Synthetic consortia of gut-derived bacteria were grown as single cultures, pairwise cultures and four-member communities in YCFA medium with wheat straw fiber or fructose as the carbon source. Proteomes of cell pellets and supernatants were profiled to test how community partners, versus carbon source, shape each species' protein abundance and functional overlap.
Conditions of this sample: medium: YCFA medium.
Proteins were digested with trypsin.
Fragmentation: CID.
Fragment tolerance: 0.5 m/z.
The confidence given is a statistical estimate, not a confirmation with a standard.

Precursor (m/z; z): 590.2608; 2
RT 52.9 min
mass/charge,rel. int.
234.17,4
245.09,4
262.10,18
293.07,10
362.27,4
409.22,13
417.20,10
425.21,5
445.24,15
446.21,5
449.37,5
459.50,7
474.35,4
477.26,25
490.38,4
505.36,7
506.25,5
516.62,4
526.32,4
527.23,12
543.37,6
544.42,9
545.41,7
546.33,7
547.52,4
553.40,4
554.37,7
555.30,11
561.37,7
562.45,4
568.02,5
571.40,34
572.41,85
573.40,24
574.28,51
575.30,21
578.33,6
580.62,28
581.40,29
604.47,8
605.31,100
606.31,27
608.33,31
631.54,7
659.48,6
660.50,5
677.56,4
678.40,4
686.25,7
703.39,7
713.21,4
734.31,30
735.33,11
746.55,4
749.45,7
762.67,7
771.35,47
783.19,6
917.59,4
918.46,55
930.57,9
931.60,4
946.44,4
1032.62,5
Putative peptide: FNFYMN[Deamidated]QSK, probable, 90%; FNFYMNQ[Deamidated]SK, outside chance, 10%
Positional isomers that this scan does not fully resolve.
Calculated monoisotopic mass: 1178.5066 Da
Explained intensity: 40%
Backbone bonds with an ion: 7 of 8
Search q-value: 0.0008
Source protein: Uncharacterized protein (SAMN02745229_04003, A0A1M6G0C2)
Taxon: Butyrivibrio fibrisolvens
Order not fixed by the main ion series: S8-K9
Annotated peaks under the best match:
- 245.09: b2-NH3
- 262.10: b2
- 362.27: y3
- 409.22: b3
- 477.26: y4
- 555.30: b4-NH3
- 572.41: b4
- 573.40: b4 isotope
- 581.40: parent-H2O²⁺
- 608.33: y5
- 686.25: b5-NH3
- 703.39: b5
- 771.35: y6
- 918.46: y7
- 946.44: b7
- 1032.62: y8